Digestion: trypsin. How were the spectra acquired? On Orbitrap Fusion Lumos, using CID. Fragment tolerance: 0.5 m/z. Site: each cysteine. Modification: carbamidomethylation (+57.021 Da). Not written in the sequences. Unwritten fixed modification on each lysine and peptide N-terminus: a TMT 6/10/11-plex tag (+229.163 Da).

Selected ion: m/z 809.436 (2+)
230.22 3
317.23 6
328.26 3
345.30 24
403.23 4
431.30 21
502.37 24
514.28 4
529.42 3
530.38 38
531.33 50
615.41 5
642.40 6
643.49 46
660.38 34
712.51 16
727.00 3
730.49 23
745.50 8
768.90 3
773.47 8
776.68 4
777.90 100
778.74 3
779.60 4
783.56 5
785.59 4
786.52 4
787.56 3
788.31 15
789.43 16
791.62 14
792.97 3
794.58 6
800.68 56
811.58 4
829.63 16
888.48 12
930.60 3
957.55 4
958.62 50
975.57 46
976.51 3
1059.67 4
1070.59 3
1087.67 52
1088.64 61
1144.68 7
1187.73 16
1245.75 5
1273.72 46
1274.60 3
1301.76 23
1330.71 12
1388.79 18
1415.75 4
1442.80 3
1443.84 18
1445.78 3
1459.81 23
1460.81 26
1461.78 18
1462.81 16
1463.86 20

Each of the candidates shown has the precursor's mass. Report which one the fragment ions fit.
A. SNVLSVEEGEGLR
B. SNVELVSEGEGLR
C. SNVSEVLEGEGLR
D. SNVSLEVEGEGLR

Candidate A.

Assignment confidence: 0.99
Peak assignments: 317.23 -> b(1); 328.26 -> y(3)-NH3; 345.30 -> y(3); 403.23 -> a(2); 431.30 -> b(2); 502.37 -> a(3); 514.28 -> y(5)-NH3; 530.38 -> b(3); 531.33 -> y(5); 615.41 -> a(4); 642.40 -> y(6)-H2O; 643.49 -> b(4); 660.38 -> y(6); 712.51 -> b(5)-H2O; 730.49 -> b(5); 789.43 -> y(7); 800.68 -> prec-H2O 2+; 811.58 -> b(6)-H2O; 829.63 -> b(6); 888.48 -> y(8); 930.60 -> a(7); 957.55 -> y(9)-H2O; 958.62 -> b(7); 975.57 -> y(9); 976.51 -> y(9) iso1; 1059.67 -> a(8); 1087.67 -> b(8); 1088.64 -> y(10); 1144.68 -> b(9); 1187.73 -> y(11); 1245.75 -> a(10); 1273.72 -> b(10); 1274.60 -> b(10) iso1; 1301.76 -> y(12); 1330.71 -> b(11); 1415.75 -> a(12); 1443.84 -> b(12)